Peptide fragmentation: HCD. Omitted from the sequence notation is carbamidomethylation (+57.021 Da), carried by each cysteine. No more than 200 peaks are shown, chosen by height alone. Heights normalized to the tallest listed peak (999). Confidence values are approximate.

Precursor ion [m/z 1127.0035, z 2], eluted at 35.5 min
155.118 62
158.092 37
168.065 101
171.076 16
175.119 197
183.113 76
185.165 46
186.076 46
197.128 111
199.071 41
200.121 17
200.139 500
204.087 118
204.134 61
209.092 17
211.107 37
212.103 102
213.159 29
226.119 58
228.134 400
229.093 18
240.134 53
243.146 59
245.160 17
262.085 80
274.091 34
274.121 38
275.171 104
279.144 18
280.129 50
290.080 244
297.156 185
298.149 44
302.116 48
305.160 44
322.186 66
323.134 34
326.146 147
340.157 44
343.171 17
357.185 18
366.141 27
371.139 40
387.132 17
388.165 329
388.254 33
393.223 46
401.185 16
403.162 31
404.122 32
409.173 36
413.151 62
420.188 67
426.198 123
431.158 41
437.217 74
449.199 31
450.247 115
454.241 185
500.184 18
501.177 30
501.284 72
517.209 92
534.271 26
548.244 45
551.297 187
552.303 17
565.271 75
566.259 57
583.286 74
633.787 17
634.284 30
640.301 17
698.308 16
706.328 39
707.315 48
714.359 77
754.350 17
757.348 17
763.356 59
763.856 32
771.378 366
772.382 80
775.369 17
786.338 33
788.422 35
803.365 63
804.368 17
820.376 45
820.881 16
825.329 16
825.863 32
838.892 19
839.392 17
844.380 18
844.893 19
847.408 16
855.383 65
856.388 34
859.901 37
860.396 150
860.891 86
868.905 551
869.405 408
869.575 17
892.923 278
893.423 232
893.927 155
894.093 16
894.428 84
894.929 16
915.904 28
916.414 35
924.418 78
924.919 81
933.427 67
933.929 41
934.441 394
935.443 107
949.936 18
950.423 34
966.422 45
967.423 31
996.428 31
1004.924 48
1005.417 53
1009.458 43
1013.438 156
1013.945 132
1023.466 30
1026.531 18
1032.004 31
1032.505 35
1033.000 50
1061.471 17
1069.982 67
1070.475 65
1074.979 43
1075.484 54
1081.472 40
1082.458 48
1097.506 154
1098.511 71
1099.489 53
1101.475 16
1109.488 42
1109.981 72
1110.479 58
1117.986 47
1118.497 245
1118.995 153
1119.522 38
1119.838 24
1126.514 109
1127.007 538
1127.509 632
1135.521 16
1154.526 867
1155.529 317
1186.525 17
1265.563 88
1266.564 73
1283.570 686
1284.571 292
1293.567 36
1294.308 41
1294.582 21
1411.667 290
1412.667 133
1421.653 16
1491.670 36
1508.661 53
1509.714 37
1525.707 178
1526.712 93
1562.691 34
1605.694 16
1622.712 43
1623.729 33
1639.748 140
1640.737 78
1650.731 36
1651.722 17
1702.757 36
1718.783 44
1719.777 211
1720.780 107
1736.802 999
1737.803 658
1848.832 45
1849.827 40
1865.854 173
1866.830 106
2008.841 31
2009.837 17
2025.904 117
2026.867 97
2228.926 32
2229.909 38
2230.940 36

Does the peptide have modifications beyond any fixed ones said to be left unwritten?
The answer is no.

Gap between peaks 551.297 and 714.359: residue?
The difference is 163.062, which corresponds to tyrosine (Y), residue mass 163.063.

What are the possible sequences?
NLCEPNNKEGYYGYTGAFR
Estimated probability: 0.99
Close rivals: nothing close

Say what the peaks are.
175.12 y1; 322.19 y2; 393.22 y3; 450.25 y4; 551.30 y5; 714.36 y6; 771.38 y7; 934.44 y8; 1097.51 y9; 1154.53 y10; 1283.57 y11; 1411.67 y12; 706.33 y12++; 1525.71 y13; 763.36 y13++; 1639.75 y14; 820.38 y14++; 1736.80 y15; 868.91 y15++; 1865.85 y16; 933.43 y16++; 1013.44 y17++; 1069.98 y18++; 228.13 b2; 388.17 b3; 517.21 b4; 1099.49 b9; 966.42 b17++; 158.09 y1-NH3; 305.16 y2-NH3; 534.27 y5-NH3; 754.35 y7-NH3; 1265.56 y11-H2O; 1622.71 y14-NH3; 1718.78 y15-H2O; 1719.78 y15-NH3; 859.90 y15-H2O++; 860.40 y15-NH3++; 1848.83 y16-NH3; 924.42 y16-H2O++; 2008.84 y17-NH3; 1004.92 y17-NH3++; 1061.47 y18-NH3++; 211.11 b2-NH3; 371.14 b3-NH3; 500.18 b4-NH3; 825.33 b7-NH3; 1081.47 b9-H2O; 1082.46 b9-NH3; 200.14 a2; 1118.50 p-NH3++; 1127.01 p++; 212.10 internal PN; 229.09 internal NN; 243.15 internal NK; 262.09 internal CE-CO; 274.12 internal LC; 290.08 internal CE; 326.15 internal PNN; 357.19 internal NNK; 387.13 internal CEP; 403.16 internal LCE; 454.24 internal PNNK; 501.18 internal CEPN; 583.29 internal PNNKE; 640.30 internal PNNKEG; 552.30 y5 iso1; 763.86 y13++ iso1; 772.38 y7 iso1; 820.88 y14++ iso1; 860.89 y15-NH3++ iso1; 869.41 y15++ iso1; 924.92 y16-H2O++ iso1; 933.93 y16++ iso1; 935.44 y8 iso1; 1005.42 y17-NH3++ iso1; 1013.95 y17++ iso1; 1070.48 y18++ iso1; 1098.51 y9 iso1; 1119.00 p-NH3++ iso1; 1127.51 p++ iso1; 1155.53 y10 iso1; 1266.56 y11-H2O iso1; 1284.57 y11 iso1; 1412.67 y12 iso1; 1526.71 y13 iso1; 1623.73 y14-NH3 iso1; 1640.74 y14 iso1; 1720.78 y15-NH3 iso1; 1737.80 y15 iso1; 1849.83 y16-NH3 iso1; 2009.84 y17-NH3 iso1

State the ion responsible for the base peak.
The ion y15 gives the peak at m/z 1736.802; it corresponds to the last 15 residues (PNNKEGYYGYTGAFR), charge 1+.

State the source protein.
Serotransferrin (TF, P02787), residues 523 to 541.

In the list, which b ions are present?
b2, b3, b4, b9 and b17.